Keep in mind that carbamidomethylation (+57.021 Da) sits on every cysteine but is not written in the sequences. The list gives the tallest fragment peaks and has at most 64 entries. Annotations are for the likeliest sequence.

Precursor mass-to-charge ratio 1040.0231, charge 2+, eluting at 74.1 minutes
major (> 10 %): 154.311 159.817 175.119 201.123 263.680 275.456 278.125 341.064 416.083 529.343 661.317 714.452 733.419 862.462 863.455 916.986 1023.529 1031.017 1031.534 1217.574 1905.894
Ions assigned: 175.119 y1 +R; 733.419 y7; 862.462 y8 +E; 916.986 y17++; 661.317 b6; 1217.574 b11; 1031.017 precursor-H2O++; 201.123 internal IS
Peptide call: MDSTLISTRPDEGTLSLSR (high)
Modifications: none; Calculated mass: 2078.0314 Da; Precursor mass error: +0.1 ppm; Matched intensity: 62%; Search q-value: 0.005; Organism: Escherichia coli; Measured neutral mass: 2078.032 Da; Order not fixed by the main ion series: M1-D2, S3-I6, S7-D11, G13-S18

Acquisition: Biological source: Escherichia coli. The sample: strain: K-12; material: cell pellet; medium: M9 minimal medium with glucose. The sample was digested using trypsin. Acquisition details: instrument Q Exactive Plus, fragmentation HCD.